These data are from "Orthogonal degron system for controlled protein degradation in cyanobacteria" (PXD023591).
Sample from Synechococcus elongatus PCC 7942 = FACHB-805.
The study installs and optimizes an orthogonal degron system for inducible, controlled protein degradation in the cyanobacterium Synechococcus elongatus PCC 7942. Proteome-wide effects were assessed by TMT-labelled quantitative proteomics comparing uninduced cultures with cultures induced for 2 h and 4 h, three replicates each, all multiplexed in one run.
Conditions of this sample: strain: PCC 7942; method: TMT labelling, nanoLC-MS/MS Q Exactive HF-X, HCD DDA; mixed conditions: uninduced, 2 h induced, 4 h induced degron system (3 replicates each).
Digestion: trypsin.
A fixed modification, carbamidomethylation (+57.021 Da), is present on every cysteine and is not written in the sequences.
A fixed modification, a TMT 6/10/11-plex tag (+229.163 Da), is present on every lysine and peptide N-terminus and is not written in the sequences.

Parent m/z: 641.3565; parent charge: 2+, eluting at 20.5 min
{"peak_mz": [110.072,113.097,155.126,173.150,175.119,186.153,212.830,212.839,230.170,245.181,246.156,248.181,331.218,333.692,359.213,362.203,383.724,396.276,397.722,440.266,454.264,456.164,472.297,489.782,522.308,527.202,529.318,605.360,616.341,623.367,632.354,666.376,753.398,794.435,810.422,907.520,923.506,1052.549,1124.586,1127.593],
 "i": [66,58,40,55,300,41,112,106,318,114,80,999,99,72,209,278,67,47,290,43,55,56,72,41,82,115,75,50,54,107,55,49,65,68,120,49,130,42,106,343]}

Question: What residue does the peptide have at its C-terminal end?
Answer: Arginine, R.

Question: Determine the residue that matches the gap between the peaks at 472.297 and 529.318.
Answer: The step is 57.021; glycine (G) has residue mass 57.021 and matches it.

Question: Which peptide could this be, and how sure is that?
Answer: {"EIGHGALAER": 0.99}

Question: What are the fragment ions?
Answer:
mz,ion
110.072,imm(H)
175.119,y1
230.170,tag ion
331.218,a1
359.213,b1
362.203,b5^2
397.722,b6^2
454.264,b7^2
472.297,b2
489.782,b8^2
529.318,b3
616.341,y6
632.354,precursor-H2O^2
666.376,b4
753.398,y7
794.435,b6
810.422,y8
907.520,b7
923.506,y9